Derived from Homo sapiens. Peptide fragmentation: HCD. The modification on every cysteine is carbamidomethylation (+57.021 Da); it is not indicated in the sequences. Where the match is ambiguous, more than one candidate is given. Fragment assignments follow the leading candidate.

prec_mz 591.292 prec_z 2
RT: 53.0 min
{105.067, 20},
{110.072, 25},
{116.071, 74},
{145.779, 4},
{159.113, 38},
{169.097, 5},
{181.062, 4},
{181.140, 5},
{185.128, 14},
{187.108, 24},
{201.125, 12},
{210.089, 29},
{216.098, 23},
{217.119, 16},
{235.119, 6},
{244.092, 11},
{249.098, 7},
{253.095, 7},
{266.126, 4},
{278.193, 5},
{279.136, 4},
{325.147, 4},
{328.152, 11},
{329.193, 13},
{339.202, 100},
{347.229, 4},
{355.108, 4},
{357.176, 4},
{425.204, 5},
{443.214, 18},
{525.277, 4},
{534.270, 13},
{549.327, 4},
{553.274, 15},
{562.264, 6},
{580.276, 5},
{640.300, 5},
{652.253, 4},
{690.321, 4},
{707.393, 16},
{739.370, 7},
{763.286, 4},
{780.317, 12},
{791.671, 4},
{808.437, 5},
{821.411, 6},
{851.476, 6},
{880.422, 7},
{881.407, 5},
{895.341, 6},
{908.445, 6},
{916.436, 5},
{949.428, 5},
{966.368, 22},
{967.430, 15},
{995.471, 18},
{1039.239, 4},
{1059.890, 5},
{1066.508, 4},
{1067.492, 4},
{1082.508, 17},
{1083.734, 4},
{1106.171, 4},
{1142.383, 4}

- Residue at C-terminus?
  Proline [P].

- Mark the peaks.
  110.072 Imm-H, 116.071 y(1), 159.113 a(2), 169.097 b(2)-18, 187.108 b(2), 217.119 y(2), 328.152 y(3)-18, 425.204 y(4)-18, 443.214 y(4), 562.264 y(5)-18, 580.276 y(5), 690.321 y(6)-18, 739.370 b(7), 821.411 y(7), 908.445 y(8), 995.471 y(9), 1066.508 b(10), 1082.508 y(10)

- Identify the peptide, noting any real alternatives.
  1) VSSSIQHPETP, 0.99

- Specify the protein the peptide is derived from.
  RNA-binding protein NOB1 (NOB1, Q9ULX3), residues 112 to 122.

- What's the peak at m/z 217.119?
  The ion y(2) gives the peak at m/z 217.119; it corresponds to the last 2 residues (TP), charge 1+.